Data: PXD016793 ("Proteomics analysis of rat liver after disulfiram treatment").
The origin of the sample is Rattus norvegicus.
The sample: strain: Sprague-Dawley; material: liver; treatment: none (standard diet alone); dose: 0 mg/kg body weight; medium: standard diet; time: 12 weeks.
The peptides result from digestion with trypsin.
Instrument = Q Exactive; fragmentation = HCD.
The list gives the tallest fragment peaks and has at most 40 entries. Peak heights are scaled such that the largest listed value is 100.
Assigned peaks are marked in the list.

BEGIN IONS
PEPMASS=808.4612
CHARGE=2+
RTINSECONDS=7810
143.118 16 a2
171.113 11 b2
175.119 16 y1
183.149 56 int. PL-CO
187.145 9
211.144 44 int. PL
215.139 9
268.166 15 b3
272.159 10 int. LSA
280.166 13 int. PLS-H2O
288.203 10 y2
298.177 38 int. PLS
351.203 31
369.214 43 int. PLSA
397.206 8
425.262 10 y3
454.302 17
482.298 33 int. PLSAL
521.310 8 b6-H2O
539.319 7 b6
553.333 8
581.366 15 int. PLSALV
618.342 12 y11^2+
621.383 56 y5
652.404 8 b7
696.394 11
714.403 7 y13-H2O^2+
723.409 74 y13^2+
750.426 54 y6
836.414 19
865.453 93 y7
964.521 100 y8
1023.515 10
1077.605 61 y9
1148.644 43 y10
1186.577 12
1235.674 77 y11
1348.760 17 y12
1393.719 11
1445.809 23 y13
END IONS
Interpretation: AVPLSALVDEPVHIR [0.99]
Modifications: none
Chemical formula: C73H122N20O21
Monoisotopic mass: 1614.9093 Da
Precursor error: -0.9 ppm
Matched intensity: 87%
Cleavages seen: 12 of 14
Protein: Bile acid-CoA:amino acid N-acyltransferase (Baat, Q63276)
Protein positions: 6-20
Neutral mass: 1614.908 Da
Specificity: one end was not made by the enzyme
Residues whose order the peaks leave open: A1-V2, P11-V12